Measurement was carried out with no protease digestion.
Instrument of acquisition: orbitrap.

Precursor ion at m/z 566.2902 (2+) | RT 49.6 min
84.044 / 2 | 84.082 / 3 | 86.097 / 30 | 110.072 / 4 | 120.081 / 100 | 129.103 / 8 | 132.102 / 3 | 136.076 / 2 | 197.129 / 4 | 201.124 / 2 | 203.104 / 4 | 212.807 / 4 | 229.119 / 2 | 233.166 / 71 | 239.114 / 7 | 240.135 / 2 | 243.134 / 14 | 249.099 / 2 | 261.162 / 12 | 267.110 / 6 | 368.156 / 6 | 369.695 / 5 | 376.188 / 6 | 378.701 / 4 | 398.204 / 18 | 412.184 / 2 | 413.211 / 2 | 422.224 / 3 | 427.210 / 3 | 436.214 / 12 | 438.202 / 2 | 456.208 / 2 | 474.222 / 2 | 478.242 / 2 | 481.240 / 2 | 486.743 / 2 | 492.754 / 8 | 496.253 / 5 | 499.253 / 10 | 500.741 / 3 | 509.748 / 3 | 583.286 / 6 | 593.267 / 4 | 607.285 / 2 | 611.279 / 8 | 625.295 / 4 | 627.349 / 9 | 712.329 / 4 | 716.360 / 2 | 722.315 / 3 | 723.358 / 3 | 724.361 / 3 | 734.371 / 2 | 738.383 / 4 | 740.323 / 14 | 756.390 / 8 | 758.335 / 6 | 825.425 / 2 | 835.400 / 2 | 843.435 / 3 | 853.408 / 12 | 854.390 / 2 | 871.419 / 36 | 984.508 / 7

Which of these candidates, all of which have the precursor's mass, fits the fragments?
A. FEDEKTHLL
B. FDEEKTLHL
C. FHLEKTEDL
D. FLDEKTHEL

FLDEKTHEL, option D. How many b and y ions does each candidate match? 4 for A, 4 for B, 6 for C and 14 for D.

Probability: 99%
Marked peaks: y1 at 132.102, y3 at 398.204, y4 at 499.253, y5 at 627.349, y6 at 756.390, y6++ at 378.701, y8 at 984.508, y8++ at 492.754, b2 at 261.162, b3 at 376.188, b6 at 734.371, b7 at 871.419, b7++ at 436.214, b8++ at 500.741, y2-H2O at 243.134, y4-H2O at 481.240, y6-H2O at 738.383, y6-H2O++ at 369.695, b6-H2O at 716.360, b7-H2O at 853.408, b7-H2O++ at 427.210, a2 at 233.166, a7 at 843.435, int. LD-CO at 201.124, int. LD at 229.119, int. TH at 239.114, int. HE-H2O at 249.099, int. HE at 267.110, int. THE at 368.156, int. DEKT at 474.222, int. EKTH at 496.253, E-H2O immonium at 84.044, K-NH3 immonium at 84.082, L/I immonium at 86.097, H immonium at 110.072, F immonium at 120.081